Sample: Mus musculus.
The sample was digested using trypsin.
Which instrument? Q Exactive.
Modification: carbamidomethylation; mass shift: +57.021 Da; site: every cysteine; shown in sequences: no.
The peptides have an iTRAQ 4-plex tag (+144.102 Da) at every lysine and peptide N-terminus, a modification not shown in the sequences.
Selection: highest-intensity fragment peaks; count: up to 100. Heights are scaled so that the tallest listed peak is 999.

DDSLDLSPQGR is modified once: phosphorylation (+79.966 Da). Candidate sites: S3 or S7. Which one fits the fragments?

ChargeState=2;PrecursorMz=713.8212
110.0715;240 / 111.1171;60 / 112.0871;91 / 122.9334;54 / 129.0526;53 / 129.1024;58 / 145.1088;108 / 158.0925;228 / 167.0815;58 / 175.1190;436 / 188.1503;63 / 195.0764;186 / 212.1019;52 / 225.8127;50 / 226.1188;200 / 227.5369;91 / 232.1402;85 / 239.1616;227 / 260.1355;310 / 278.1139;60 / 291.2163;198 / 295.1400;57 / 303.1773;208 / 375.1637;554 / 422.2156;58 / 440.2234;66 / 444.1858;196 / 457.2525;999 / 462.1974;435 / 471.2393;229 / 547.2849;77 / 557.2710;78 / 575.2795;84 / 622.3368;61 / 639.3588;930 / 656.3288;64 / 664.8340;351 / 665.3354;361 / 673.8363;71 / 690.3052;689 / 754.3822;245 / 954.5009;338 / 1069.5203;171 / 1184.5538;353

Answer: S7 (DDSLDLS[Phospho]PQGR). A fit to b3 at 462.1974, b4 at 575.2795 and b5 at 690.3052 is obtained with S7 and not with S3.

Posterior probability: 0.99
Fragment matches: 112.09: imm. R-17, 145.11: whole tag, 158.09: y1-17, 175.12: y1, 226.12: int. PQ, 232.14: y2, 260.14: b1, 375.16: b2, 440.22: y4-17, 444.19: b3-18, 457.25: y4, 462.20: b3, 547.28: a4, 557.27: b4-18, 575.28: b4, 639.36: y6-98, 664.83: precursor-98^2, 665.34: precursor-98^2 iso1, 690.31: b5, 754.38: y7-98, 954.50: y9-98, 1069.52: y10-98